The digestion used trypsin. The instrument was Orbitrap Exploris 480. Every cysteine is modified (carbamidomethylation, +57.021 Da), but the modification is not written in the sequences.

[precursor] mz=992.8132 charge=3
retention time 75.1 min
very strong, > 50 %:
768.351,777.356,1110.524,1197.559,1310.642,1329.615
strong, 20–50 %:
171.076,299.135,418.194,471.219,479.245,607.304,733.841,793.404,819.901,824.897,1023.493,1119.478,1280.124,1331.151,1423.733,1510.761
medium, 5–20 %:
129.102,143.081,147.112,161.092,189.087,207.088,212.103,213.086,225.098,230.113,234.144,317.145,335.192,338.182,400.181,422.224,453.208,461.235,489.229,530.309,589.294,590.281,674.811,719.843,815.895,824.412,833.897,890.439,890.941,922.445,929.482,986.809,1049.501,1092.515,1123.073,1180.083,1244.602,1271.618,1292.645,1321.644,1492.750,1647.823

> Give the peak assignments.
147.112 -> y1 +K, 234.144 -> y2 +S, 335.192 -> y3 +T, 422.224 -> y4 +S, 479.245 -> y5 +G, 607.304 -> y6 +Q, 793.404 -> y8 +SV, 922.445 -> y9 +E, 1023.493 -> y10 +T, 1110.524 -> y11 +S, 1197.559 -> y12 +S, 1310.642 -> y13 +I, 1423.733 -> y14 +I, 1510.761 -> y15 +S, 1647.823 -> y16 +H, 824.412 -> y16++, 929.482 -> y18++ +PL, 1180.083 -> y22++, 1244.602 -> y23++ +E, 1280.124 -> y24++ +A, 189.087 -> b2 +ST, 317.145 -> b3 +Q, 418.194 -> b4 +T, 489.229 -> b5 +A, 1119.478 -> b10, 1329.615 -> b12 +PL, 733.841 -> b13++ +H, 777.356 -> b14++ +S, 833.897 -> b15++ +I, 890.439 -> b16++ +I, 1092.515 -> b20++, 129.102 -> y1-H2O, 461.235 -> y5-H2O, 589.294 -> y6-H2O, 590.281 -> y6-NH3, 1492.750 -> y15-H2O, 815.895 -> y16-NH3++, 1271.618 -> y24-NH3++, 171.076 -> b2-H2O, 299.135 -> b3-H2O, 400.181 -> b4-H2O, 471.219 -> b5-H2O, 768.351 -> b14-H2O++, 824.897 -> b15-H2O++, 161.092 -> a2, 986.809 -> precursor-H2O+++, 207.088 -> HS-H2O internal, 212.103 -> TQ-H2O internal, 225.098 -> HS internal, 230.113 -> TQ internal, 338.182 -> LHS internal, 890.941 -> b16++ iso1

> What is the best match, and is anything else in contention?
STQTAEDKEEPLHSIISSTESVQGSTSK
Certainty: 0.99

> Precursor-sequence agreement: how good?
Theory gives m/z 992.8142; the error is then -1.0 ppm.